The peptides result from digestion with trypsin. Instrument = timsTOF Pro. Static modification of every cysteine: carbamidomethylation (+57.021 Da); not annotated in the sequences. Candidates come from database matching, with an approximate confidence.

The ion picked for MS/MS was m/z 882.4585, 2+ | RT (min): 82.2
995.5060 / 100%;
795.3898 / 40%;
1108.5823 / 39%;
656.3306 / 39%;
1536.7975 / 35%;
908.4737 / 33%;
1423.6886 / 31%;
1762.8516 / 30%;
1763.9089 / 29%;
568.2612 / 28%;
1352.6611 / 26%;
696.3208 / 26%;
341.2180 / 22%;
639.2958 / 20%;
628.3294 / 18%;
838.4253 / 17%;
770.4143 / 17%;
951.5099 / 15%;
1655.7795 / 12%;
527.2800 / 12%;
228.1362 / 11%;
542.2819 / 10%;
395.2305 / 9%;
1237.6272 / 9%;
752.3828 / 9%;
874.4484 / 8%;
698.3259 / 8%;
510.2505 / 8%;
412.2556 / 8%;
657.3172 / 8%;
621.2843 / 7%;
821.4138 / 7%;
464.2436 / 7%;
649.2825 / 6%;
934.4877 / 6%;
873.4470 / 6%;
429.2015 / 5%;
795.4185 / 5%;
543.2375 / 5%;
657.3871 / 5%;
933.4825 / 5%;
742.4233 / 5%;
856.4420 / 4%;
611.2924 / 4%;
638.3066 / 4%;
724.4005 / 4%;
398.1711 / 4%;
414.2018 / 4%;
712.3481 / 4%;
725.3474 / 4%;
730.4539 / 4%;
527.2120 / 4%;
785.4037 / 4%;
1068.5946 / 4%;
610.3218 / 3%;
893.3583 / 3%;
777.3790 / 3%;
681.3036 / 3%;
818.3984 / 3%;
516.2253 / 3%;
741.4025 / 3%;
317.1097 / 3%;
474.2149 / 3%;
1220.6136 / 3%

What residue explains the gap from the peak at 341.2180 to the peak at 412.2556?
The difference is 71.0376, which corresponds to alanine (A), residue mass 71.0371.

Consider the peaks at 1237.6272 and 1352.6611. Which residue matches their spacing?
The gap amounts to 115.0339; the matching residue is aspartate (D) at residue mass 115.0269.

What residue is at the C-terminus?
It is lysine (K).

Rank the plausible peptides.
INLADEISIVQEEYK
How sure: 0.99
Close rivals: -

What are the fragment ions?
* 995.51 = y_8
* 795.39 = y_6
* 1108.58 = y_9
* 656.33 = b_6
* 908.47 = y_7
* 1423.69 = y_12
* 1763.91 = prec
* 568.26 = y_4
* 1352.66 = y_11
* 696.32 = y_5
* 341.22 = b_3
* 639.30 = b_6-NH3
* 628.33 = a_6
* 838.43 = b_8-H2O
* 951.51 = b_9-H2O
* 527.28 = b_5
* 228.14 = b_2
* 395.23 = b_4-NH3
* 1237.63 = y_10
* 752.38 = b_7-NH3
* 510.25 = b_5-NH3
* 412.26 = b_4
* 873.45 = prec-H2O(2+)
* 429.20 = internal LADE
* 856.44 = b_8
* 414.20 = internal NLAD
* 712.35 = y_12(2+)
* 1068.59 = b_10
* 777.38 = y_6-H2O
* 1220.61 = y_10-NH3

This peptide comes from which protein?
Alpha-2-macroglobulin-like (LOC115163232, A0A674CID2, Salmo trutta), residues 230 to 244.